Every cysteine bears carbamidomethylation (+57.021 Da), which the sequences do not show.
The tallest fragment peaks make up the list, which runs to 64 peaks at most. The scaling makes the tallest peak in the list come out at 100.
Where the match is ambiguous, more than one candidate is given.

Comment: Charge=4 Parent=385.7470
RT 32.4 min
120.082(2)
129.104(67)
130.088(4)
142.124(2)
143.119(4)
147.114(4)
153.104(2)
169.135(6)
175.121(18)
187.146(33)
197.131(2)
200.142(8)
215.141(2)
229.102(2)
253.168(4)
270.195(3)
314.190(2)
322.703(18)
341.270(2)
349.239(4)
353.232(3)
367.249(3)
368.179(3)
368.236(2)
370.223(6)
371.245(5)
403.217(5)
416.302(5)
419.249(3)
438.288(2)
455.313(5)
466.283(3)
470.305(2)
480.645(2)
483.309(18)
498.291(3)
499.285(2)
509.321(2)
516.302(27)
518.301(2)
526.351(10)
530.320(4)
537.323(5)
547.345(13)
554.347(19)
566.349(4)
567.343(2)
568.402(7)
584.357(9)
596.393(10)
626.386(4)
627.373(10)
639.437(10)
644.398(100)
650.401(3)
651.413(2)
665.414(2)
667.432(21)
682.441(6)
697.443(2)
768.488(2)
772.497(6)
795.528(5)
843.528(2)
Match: TIRVNLAKPMRIK
Confidence in the match: almost certain, 99%
Competing matches: none close
Chemical formula: C68H126N22O16S
Theoretical neutral mass: 1538.9443 Da
Precursor error: +9.5 ppm
Backbone bonds with an ion: 9 of 12
Protein match: Peptidyl-prolyl cis-trans isomerase E (PPIE, Q9UNP9)
Protein's organism: Homo sapiens
Observed mass: 1538.959 Da
Stretches of unproven order: T1-I2, V4-N5, R11-I12
Labelled peaks: y1-H2O (129.104), y1-NH3 (130.088), y1 (147.114), a2 (187.146), b2-H2O (197.131), y3-NH3++ (200.142), b2 (215.141), internal PM (229.102), internal IR (270.195), y5-NH3++ (314.190), y5++ (322.703), b3-H2O (353.232), internal RVN (370.223), b3 (371.245), y3 (416.302), internal IRVN (483.309), internal PMRI (498.291), y4-NH3 (530.320), y4 (547.345), b5-H2O (566.349), b5 (584.357), y5-NH3 (627.373), y5 (644.398), b6 (697.443), b7 (768.488), y6 (772.497), y7 (843.528)

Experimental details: The sample was obtained from Homo sapiens. Digestion: trypsin. Frag. method: HCD.